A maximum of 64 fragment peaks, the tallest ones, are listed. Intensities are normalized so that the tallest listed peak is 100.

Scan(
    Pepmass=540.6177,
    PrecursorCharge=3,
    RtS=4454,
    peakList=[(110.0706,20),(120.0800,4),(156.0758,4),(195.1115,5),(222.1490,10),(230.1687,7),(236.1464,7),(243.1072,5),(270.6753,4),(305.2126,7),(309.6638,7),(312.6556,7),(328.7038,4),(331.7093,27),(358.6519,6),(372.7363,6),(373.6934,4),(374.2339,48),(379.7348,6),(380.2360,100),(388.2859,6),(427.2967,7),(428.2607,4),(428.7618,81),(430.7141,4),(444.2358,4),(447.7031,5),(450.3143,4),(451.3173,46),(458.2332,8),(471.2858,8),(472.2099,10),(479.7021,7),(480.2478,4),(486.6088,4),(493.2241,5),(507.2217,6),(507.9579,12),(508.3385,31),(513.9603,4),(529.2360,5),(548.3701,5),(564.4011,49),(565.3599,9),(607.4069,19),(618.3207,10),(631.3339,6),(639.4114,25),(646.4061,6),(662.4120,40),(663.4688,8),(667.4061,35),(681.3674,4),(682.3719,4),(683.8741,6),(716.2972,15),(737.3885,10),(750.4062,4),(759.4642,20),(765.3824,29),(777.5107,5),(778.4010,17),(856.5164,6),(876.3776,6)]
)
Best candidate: [+304.2071]-S[+79.9663]GEAFHVGK[+304.2071]
ID confidence: 99%
Competing matches: none close
Precursor mass error: -3.3 ppm
Explained intensity: 23%
Measured neutral mass: 1618.831 Da
Specificity: one end was not made by the enzyme
Annotated peaks: 110.0706 imm H | 120.0800 imm F | 305.2126 tag ion | 372.7363 y4^2 | 451.3173 y1 | 458.2332 b6-H3PO4^2 | 472.2099 b1 | 507.2217 b6^2 | 507.9579 precursor-H3PO4^3 | 508.3385 y2 | 529.2360 b2 | 607.4069 y3 | 631.3339 b4-H3PO4 | 778.4010 b5-H3PO4 | 876.3776 b5

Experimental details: Proteins were proteolysed with trypsin. Fragmentation by HCD.